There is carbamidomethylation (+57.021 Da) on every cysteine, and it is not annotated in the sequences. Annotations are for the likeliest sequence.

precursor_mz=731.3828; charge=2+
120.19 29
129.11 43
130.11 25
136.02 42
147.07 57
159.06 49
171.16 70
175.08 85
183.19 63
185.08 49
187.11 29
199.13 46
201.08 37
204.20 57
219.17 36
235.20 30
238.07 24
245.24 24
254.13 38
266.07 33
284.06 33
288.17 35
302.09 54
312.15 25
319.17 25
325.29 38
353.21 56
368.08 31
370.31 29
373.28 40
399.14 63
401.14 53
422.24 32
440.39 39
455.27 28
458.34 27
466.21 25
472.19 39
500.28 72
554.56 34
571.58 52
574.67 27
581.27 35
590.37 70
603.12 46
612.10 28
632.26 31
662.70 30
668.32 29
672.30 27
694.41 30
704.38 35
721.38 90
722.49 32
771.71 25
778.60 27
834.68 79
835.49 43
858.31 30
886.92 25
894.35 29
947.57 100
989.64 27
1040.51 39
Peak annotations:
- 120.19: imm. F
- 129.11: y1-H2O
- 147.07: y1
- 171.16: a2
- 187.11: y2-NH3
- 199.13: b2
- 204.20: y2
- 284.06: a3
- 312.15: b3
- 319.17: y3
- 422.24: b4-H2O
- 440.39: b4
- 466.21: y4
- 581.27: y5
- 694.41: y6
- 894.35: y8
Sequence: TPIQQSIIDFDGK - 99%
Modified residues: none; Formula: C65H104N16O22; Theoretical neutral mass: 1460.7511 Da; Precursor mass error: -0.0 ppm; Intensity explained: 23%; Cleavages seen: 10 of 12; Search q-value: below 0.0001; Source protein: DNA gyrase subunit B (gyrB, A0QNE0); Protein positions: 269-281; Taxon: Mycolicibacterium smegmatis; Order not fixed by the main ion series: T1-P2, S6-I7

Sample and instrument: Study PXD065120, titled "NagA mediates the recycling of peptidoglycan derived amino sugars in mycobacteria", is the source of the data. Taxon: Mycolicibacterium smegmatis. Sample conditions: material: whole cells; medium: Middlebrook 7H9; time: mid-exponential phase (OD600 0.8); genotype: wild type. Digested with trypsin. Acquisition instrument: Orbitrap Fusion. Low-resolution MS/MS; allow 0.5 m/z on fragment masses.